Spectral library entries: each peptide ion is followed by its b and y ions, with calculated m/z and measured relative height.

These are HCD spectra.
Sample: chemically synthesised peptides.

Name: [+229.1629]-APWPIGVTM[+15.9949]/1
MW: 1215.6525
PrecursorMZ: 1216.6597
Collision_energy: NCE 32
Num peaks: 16
166.053 2 y1
267.101 8 y2
301.207 46 b1
366.169 2 y3
398.260 16 b2
423.191 5 y4
536.275 2 y5
584.339 100 b3
633.328 47 y6
681.392 8 b4
794.476 51 b5
819.407 5 y7
851.498 40 b6
916.460 19 y8
950.566 38 b7
1051.614 19 b8

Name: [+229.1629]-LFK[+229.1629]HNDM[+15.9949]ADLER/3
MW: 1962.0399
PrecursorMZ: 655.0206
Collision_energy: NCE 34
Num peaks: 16
175.119 76 y1
304.162 4 y2
343.254 20 b1
417.246 88 y3
424.294 19 b3++
490.323 7 b2
492.823 27 b4++
532.273 11 y4
549.845 21 b5++
603.310 14 y5
607.358 100 b6++
716.395 11 b8++
773.908 36 b9++
810.904 7 y11++
830.450 5 b10++
894.971 17 b11++

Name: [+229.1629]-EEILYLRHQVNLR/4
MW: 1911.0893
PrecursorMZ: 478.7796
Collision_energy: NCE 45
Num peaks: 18
175.119 45 y1
256.149 1 y6+++
288.203 7 y2
359.213 50 b1
383.720 5 y6++
402.246 8 y3
461.770 2 y7++
488.255 100 b2
501.314 10 y4
518.312 9 y8++
573.840 2 b7++
599.844 13 y9++
601.339 22 b3
629.373 19 y5
656.386 5 y10++
714.424 6 b4
766.432 15 y6
877.487 4 b5

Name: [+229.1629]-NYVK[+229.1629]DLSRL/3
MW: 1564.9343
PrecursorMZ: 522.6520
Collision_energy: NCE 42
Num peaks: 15
132.102 5 y1
288.203 3 y2
344.213 22 b1
375.235 39 y3
480.806 1 y6++
482.305 15 b4++
488.319 37 y4
507.276 27 b2
530.340 2 y7++
539.818 100 b5++
596.361 14 b6++
603.346 6 y5
606.345 10 b3
611.871 5 y8++
639.877 20 b7++